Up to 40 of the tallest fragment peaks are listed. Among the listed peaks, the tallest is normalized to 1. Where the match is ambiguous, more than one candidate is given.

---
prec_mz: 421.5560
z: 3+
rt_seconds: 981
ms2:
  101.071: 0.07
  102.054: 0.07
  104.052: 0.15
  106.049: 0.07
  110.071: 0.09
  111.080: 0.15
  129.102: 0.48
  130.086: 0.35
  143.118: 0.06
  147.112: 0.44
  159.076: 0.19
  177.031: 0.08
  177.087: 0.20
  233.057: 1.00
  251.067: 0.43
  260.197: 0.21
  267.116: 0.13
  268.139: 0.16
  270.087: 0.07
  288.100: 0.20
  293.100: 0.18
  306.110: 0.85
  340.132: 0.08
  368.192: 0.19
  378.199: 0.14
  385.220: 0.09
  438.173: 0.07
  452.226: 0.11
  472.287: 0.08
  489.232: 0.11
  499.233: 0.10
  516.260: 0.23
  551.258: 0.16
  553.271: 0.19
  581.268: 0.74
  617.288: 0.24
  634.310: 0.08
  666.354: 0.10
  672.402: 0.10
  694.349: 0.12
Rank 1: KAANMLQQSGSK
Estimated probability: 90%
Other possibilities: none found
Elemental formula: C51H91N17O18S; Mass error: +1.0 ppm; Cleavages seen: 5 of 11; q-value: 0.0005; Protein: ATP-dependent DNA helicase Q1 (RECQL, P46063); Protein's organism: Homo sapiens; Precursor neutral mass: 1261.646 Da; Order not shown by the fragments: K1-N4, S9-S11
Fragment annotation:
mz,ion
129.102,y1-H2O
147.112,y1
130.086,y1-NH3
617.288,y6-NH3
516.260,b5
368.192,b4-NH3
104.052,imm M
378.199,y4
489.232,y5-NH3
499.233,b5-NH3
385.220,b4
634.310,y6
101.071,imm Q

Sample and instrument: Taxon: Homo sapiens. RNA pull-down with biotinylated probes on streptavidin agarose from J-Lat 10.6 lysates; SDS-PAGE with silver staining; gel bands excised and digested in-gel; LC-MS/MS on an Orbitrap Fusion Lumos. Sample conditions: strain: J-Lat 10.6 (latently HIV-1-infected Jurkat); material: cell lysate; extract: RNA pull-down eluate. Peptides were generated by digestion with trypsin. Run on Orbitrap Fusion Lumos, fragmented with HCD.